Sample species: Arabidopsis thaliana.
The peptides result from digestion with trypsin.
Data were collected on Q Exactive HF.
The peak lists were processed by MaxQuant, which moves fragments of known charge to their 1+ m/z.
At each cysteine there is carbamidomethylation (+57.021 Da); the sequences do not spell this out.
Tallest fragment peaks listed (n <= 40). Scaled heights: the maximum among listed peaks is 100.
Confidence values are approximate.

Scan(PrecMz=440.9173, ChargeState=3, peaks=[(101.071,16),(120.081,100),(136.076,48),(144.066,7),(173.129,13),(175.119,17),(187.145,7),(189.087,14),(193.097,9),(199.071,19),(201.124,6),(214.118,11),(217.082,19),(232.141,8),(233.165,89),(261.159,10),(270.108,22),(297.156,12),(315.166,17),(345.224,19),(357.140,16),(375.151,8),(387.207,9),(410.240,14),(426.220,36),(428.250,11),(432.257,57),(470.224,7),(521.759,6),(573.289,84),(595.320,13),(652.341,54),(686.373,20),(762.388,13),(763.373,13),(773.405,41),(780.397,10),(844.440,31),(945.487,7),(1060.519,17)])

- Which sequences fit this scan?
  VNTLLQGYSGIR
Match probability: 0.90

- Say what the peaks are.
    101.071 Q immonium
  136.076 Y immonium
  175.119 y1
  214.118 b2
  297.156 b3-H2O
  315.166 b3
  345.224 y3
  410.240 b4-H2O
  428.250 b4
  432.257 y4
  595.320 y5
  652.341 y6
  762.388 y7-H2O
  763.373 y7-NH3
  780.397 y7

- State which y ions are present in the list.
  y1, y3, y4, y5, y6 and y7.